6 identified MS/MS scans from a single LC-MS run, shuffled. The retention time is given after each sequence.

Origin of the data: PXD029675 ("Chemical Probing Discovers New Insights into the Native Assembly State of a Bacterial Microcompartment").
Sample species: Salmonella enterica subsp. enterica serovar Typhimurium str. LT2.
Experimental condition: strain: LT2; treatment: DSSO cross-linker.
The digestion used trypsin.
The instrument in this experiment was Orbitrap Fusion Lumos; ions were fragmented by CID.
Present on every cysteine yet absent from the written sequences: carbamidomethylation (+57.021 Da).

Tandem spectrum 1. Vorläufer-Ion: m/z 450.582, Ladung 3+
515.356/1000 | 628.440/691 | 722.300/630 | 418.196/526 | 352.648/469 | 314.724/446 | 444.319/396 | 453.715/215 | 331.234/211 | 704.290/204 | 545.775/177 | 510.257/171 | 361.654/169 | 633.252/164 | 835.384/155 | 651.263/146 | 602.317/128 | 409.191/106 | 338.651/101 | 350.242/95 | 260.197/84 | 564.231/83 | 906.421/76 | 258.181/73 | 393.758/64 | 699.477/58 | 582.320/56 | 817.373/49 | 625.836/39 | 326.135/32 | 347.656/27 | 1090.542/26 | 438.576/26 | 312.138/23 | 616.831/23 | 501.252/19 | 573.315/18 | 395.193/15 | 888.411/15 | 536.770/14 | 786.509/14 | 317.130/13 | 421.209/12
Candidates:
* VSDFDSALALALK | 0.99
What each peak is: {"260.197": "y2+", "331.234": "y3+", "444.319": "y4+", "515.356": "y5+", "258.181": "y5++", "628.440": "y6+", "314.724": "y6++", "699.477": "y7+", "350.242": "y7++", "786.509": "y8+", "393.758": "y8++", "582.320": "y11++", "625.836": "y12++", "564.231": "b5+", "651.263": "b6+", "722.300": "b7+", "835.384": "b8+", "906.421": "b9+", "1090.542": "b11+", "573.315": "y11-H2O++", "616.831": "y12-H2O++", "633.252": "b6-H2O+", "704.290": "b7-H2O+", "817.373": "b8-H2O+", "888.411": "b9-H2O+"}
Elution time: 73.5 minutes

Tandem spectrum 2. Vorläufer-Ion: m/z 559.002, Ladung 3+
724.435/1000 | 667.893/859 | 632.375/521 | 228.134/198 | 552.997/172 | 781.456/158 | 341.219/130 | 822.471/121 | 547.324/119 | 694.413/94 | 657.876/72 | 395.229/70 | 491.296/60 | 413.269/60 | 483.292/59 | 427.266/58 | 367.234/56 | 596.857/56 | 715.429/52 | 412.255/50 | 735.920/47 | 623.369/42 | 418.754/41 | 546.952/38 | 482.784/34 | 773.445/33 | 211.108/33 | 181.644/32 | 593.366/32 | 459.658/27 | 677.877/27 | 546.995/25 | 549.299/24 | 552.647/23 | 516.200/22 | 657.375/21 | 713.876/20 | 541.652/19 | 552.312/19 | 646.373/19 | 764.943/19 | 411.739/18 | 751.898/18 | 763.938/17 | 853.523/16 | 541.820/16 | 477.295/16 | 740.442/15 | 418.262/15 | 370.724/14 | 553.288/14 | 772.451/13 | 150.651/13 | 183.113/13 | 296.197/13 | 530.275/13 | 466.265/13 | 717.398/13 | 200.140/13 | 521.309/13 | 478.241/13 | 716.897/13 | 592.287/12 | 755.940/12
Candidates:
* LNLAARTLQTSIFVK | 0.99
What each peak is: {"593.366": "y5+", "694.413": "y6+", "822.471": "y7+", "411.739": "y7++", "596.857": "y10++", "632.375": "y11++", "667.893": "y12++", "724.435": "y13++", "781.456": "y14++", "521.309": "y14+++", "228.134": "b2+", "341.219": "b3+", "412.255": "b4+", "483.292": "b5+", "740.442": "b7+", "370.724": "b7++", "853.523": "b8+", "427.266": "b8++", "491.296": "b9++", "541.820": "b10++", "764.943": "b14++", "623.369": "y11-H2O++", "715.429": "y13-H2O++", "772.451": "y14-H2O++", "211.108": "b2-NH3+", "395.229": "b4-NH3+", "466.265": "b5-NH3+", "418.262": "b8-H2O++", "418.754": "b8-NH3++", "482.784": "b9-NH3++", "755.940": "b14-H2O++", "200.140": "a2+", "552.997": "precursor-H2O+++"}
Elution time: 56.1 minutes

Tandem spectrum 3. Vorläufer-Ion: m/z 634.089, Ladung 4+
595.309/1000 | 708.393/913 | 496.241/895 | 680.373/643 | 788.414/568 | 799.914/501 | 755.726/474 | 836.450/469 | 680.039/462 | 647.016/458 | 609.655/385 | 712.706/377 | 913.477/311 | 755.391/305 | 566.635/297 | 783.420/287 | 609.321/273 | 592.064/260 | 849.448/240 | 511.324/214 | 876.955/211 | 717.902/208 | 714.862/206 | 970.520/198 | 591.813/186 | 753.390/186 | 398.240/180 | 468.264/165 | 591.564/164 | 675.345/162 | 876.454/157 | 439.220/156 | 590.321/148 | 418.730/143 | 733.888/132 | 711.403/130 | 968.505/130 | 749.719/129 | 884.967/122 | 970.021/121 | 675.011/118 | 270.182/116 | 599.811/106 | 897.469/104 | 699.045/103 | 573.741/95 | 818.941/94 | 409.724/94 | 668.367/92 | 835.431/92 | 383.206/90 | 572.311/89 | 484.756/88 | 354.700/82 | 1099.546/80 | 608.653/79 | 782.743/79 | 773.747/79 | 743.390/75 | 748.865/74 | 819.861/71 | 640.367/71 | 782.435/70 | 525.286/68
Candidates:
* GLVGAIEAADAMVKSANVQLVGYEK | 0.99
What each peak is: {"439.220": "y3+", "496.241": "y4+", "595.309": "y5+", "708.393": "y6+", "354.700": "y6++", "836.450": "y7+", "418.730": "y7++", "468.264": "y8++", "525.286": "y9++", "668.367": "y12++", "717.902": "y13++", "783.420": "y14++", "818.941": "y15++", "876.454": "y16++", "675.011": "y19+++", "712.706": "y20+++", "755.391": "y22+++", "788.414": "y23+++", "591.564": "y23++++", "270.182": "b3+", "398.240": "b5+", "511.324": "b6+", "640.367": "b7+", "711.403": "b8+", "782.435": "b9+", "897.469": "b10+", "968.505": "b11+", "1099.546": "b12+", "799.914": "b17++", "849.448": "b18++", "913.477": "b19++", "970.021": "b20++", "409.724": "y7-H2O++", "733.888": "b16-H2O++", "591.813": "y23++++ iso1", "592.064": "y23++++ iso2", "675.345": "y19+++ iso1", "755.726": "y22+++ iso1", "876.955": "y16++ iso1", "970.520": "b20++ iso1"}
Elution time: 78.4 minutes

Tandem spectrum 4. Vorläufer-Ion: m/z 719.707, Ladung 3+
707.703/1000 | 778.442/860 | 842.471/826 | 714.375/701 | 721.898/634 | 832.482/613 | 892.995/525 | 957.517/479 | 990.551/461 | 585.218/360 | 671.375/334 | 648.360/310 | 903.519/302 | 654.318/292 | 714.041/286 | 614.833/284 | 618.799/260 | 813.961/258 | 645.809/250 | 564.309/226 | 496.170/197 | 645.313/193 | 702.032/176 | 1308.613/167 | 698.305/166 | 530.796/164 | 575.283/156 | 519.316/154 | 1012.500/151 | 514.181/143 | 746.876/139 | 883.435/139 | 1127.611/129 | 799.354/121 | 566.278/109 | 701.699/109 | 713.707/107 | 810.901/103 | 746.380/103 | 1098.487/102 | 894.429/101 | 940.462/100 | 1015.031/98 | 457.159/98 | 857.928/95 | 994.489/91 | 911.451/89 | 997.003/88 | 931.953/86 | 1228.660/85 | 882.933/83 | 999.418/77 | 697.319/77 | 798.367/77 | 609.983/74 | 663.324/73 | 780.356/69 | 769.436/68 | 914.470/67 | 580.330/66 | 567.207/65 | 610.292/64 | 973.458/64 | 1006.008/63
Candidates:
* QDETGALTITHSALAETTGIK | 0.99
What each peak is: {"519.316": "y5+", "648.360": "y6+", "832.482": "y8+", "903.519": "y9+", "990.551": "y10+", "1127.611": "y11+", "564.309": "y11++", "1228.660": "y12+", "614.833": "y12++", "671.375": "y13++", "721.898": "y14++", "778.442": "y15++", "813.961": "y16++", "842.471": "y17++", "892.995": "y18++", "957.517": "y19++", "1015.031": "y20++", "663.324": "b13++", "1006.008": "b20++", "769.436": "y15-H2O++", "457.159": "b4-NH3+", "514.181": "b5-NH3+", "585.218": "b6-NH3+", "697.319": "b7-H2O+", "698.305": "b7-NH3+", "798.367": "b8-H2O+", "799.354": "b8-NH3+", "911.451": "b9-H2O+", "1012.500": "b10-H2O+", "575.283": "b11-H2O++", "618.799": "b12-H2O++", "1308.613": "b13-NH3+", "654.318": "b13-H2O++", "746.380": "b15-H2O++", "746.876": "b15-NH3++", "810.901": "b16-H2O++", "940.462": "b19-H2O++", "997.003": "b20-H2O++", "713.707": "precursor-H2O+++"}
Elution time: 56.5 minutes

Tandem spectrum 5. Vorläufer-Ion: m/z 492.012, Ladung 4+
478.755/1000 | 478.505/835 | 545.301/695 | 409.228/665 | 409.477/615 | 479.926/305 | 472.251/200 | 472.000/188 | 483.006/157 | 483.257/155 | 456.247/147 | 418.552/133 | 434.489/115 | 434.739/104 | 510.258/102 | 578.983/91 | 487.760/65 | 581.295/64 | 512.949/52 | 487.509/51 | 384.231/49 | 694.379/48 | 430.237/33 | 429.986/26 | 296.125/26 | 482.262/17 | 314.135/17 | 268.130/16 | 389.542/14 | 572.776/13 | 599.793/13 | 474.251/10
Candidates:
* ETTPVALSFHDLHQLTR | 0.99
What each peak is: {"384.231": "y6++", "389.542": "y9+++", "418.552": "y10+++", "456.247": "y11+++", "479.926": "y12+++", "512.949": "y13+++", "545.301": "y14+++", "409.228": "y14++++", "578.983": "y15+++", "434.489": "y15++++", "599.793": "b11++", "314.135": "b3-H2O+", "510.258": "b5-H2O+", "581.295": "b6-H2O+", "694.379": "b7-H2O+", "487.509": "precursor-H2O++++", "487.760": "precursor-NH3++++", "409.477": "y14++++ iso1", "434.739": "y15++++ iso1"}
Elution time: 52.3 minutes

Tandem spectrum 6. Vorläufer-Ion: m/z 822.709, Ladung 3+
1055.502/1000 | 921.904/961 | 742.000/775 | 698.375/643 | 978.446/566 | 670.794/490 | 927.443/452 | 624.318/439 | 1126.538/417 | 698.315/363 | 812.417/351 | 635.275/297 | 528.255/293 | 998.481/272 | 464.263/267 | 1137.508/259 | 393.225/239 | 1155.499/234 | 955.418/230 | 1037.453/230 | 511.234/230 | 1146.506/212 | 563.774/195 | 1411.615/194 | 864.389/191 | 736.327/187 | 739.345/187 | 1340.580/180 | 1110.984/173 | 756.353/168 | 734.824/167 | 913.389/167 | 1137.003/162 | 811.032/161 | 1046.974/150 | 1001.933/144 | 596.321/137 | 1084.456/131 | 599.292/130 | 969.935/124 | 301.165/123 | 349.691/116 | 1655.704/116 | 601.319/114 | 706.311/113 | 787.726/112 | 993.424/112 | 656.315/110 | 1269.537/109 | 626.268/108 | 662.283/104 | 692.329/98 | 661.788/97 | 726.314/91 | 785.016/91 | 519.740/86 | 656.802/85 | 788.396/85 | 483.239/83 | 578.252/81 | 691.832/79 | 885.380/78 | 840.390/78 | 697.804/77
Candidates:
* LEMHIDTDEANAAGADNPHAFAR | 0.99
What each peak is: {"393.225": "y3+", "464.263": "y4+", "601.319": "y5+", "301.165": "y5++", "698.375": "y6+", "349.691": "y6++", "812.417": "y7+", "927.443": "y8+", "998.481": "y9+", "1055.502": "y10+", "528.255": "y10++", "1126.538": "y11+", "563.774": "y11++", "599.292": "y12++", "656.315": "y13++", "691.832": "y14++", "756.353": "y15++", "864.389": "y17++", "921.904": "y18++", "978.446": "y19++", "1046.974": "y20++", "698.315": "y20+++", "742.000": "y21+++", "785.016": "y22+++", "511.234": "b4+", "624.318": "b5+", "739.345": "b6+", "840.390": "b7+", "955.418": "b8+", "1084.456": "b9+", "1155.499": "b10+", "578.252": "b10++", "1269.537": "b11+", "635.275": "b11++", "1340.580": "b12+", "670.794": "b12++", "1411.615": "b13+", "706.311": "b13++", "734.824": "b14++", "1001.933": "b19++", "1037.453": "b20++", "1110.984": "b21++", "1146.506": "b22++", "519.740": "y10-NH3++", "913.389": "y18-NH3++", "969.935": "y19-NH3++", "626.268": "b11-H2O++", "661.788": "b12-H2O++", "662.283": "b12-NH3++", "697.804": "b13-NH3++", "726.314": "b14-NH3++", "993.424": "b19-NH3++", "483.239": "a4+", "596.321": "a5+", "692.329": "y14++ iso1"}
Elution time: 45.5 minutes